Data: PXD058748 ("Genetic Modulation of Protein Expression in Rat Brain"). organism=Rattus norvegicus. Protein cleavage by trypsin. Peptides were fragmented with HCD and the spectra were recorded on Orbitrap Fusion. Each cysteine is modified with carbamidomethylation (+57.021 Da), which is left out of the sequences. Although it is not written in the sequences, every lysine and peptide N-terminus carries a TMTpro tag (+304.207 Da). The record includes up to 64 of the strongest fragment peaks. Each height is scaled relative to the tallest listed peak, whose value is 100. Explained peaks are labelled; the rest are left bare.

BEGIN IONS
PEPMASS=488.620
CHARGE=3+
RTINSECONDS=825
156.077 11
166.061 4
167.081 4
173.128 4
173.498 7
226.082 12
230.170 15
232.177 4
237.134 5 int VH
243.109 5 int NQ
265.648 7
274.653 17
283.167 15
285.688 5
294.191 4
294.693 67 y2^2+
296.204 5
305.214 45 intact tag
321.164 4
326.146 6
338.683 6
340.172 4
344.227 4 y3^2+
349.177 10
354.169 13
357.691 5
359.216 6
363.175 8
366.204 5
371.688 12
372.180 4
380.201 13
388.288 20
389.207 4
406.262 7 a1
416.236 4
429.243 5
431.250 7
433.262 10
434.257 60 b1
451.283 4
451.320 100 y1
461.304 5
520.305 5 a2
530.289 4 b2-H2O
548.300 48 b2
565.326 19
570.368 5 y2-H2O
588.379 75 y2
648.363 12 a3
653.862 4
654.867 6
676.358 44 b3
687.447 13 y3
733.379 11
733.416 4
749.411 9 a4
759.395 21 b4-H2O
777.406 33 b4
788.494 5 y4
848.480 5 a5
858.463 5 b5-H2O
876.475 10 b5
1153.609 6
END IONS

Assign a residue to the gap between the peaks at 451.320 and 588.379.
gap=137.059; residue=histidine (H); residue mass=137.059

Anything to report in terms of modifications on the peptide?
No, there is none to report.

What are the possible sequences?
ENQTVHK
Assignment confidence: secure
Could also be: nothing close